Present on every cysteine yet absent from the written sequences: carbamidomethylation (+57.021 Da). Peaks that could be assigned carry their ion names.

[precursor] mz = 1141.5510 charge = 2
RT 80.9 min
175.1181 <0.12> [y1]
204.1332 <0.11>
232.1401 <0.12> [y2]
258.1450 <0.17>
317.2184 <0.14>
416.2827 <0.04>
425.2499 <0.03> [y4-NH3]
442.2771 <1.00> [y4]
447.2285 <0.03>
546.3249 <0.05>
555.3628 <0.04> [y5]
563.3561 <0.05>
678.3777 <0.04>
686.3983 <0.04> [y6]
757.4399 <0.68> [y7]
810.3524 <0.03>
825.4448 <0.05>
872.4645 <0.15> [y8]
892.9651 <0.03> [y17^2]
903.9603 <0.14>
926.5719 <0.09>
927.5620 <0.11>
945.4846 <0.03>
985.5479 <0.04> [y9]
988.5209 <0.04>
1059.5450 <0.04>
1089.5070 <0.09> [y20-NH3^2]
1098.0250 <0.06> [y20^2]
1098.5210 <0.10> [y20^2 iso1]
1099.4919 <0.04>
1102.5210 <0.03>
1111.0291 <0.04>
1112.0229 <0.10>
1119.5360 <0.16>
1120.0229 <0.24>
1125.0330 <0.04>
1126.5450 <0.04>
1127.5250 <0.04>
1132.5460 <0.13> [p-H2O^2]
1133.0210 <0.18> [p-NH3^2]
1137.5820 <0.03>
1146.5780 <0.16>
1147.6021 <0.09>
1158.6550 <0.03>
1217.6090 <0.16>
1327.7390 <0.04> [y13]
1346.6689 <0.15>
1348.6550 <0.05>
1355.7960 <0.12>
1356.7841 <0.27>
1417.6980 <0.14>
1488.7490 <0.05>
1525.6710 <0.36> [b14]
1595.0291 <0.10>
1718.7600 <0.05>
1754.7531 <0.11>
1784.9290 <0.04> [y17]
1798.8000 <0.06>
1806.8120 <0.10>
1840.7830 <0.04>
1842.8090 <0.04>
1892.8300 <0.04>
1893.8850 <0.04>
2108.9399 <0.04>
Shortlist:
1. SVCEPMQTGITAIDAMIPIGR, carrying a sodium ion in place of a proton (+21.982 Da) at an undetermined site (confidence 90%)
Protein: ATP synthase subunit alpha (atpA, P27179); Location: 142-162; Measured neutral mass: 2281.087 Da

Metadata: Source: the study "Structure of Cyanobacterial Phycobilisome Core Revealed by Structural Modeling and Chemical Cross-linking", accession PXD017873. The sample is from Synechocystis sp. PCC 6803 substr. GT-S. The sample: treatment: BS3 chemical cross-linking. The digest was prepared with trypsin. The measurements were made on Q Exactive HF.